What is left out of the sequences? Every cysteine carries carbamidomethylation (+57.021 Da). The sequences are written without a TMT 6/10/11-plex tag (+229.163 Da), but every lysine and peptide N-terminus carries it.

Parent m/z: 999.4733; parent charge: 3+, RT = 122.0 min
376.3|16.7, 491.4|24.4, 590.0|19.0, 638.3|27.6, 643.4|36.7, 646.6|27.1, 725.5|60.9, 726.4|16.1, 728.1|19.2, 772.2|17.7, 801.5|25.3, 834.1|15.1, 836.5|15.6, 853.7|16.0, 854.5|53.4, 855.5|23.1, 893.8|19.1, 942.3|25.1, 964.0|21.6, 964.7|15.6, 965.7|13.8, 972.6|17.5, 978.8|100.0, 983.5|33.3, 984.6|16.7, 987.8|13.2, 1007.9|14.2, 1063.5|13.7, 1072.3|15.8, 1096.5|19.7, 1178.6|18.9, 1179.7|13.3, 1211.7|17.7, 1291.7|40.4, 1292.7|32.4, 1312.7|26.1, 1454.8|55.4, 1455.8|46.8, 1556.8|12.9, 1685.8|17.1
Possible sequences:
1) VSNISADDM(ox)LYTETDLEESM(ox)DK (0.99)
Mods: oxidation on M9 and oxidation on M20; Formula: C119[13C]8H204N26[15N]2O50S2; Theoretical neutral mass: 2995.3932 Da; Error: +1.6 ppm; Cleavages seen: 14 of 21; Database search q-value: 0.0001; From protein: Cleavage and polyadenylation specificity factor subunit 3 (CPSF3, Q9UKF6); Location: 113-134; Organism: Homo sapiens; Neutral mass: 2995.398 Da; Residues the ladder does not order: V1-I4, S5-A6, D7-M9, T12-E13
Ions assigned: 376.3 [y1]; 491.4 [y2]; 638.3 [y3]; 725.5 [y4]; 854.5 [y5]; 983.5 [y6]; 1096.5 [y7]; 1211.7 [y8]; 1312.7 [y9]; 772.2 [y11++]; 853.7 [y12++]; 643.4 [b4]; 801.5 [b6]; 1178.6 [b9]; 590.0 [b9++]; 1291.7 [b10]; 646.6 [b10++]; 1454.8 [b11]; 728.1 [b11++]; 893.8 [b14++]; 1007.9 [b16++]; 1072.3 [b17++]; 836.5 [y5-H2O]; 834.1 [b13-H2O++]; 726.4 [y4 iso1]; 855.5 [y5 iso1]; 984.6 [y6 iso1]; 1179.7 [b9 iso1]; 1292.7 [b10 iso1]; 1455.8 [b11 iso1]

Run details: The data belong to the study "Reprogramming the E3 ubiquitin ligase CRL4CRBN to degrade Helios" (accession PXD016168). The sample analysed here came from Homo sapiens. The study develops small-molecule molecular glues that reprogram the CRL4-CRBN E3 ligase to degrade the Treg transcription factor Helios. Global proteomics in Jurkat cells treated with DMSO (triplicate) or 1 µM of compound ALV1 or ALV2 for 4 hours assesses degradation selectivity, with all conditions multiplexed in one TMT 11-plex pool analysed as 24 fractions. Experimental condition: run type: fraction series; strain: Jurkat; material: cells; health: T-cell acute lymphoblastic leukemia cell line; time: 4 hours; tmt channels: vehicle (DMSO) x3, ALV1 1 µM, ALV2 1 µM; fraction: 10. Digest: trypsin. Spectra were acquired by CID fragmentation; the instrument was Orbitrap Fusion Lumos. Fragments were measured at unit resolution, so match them within 0.5 m/z.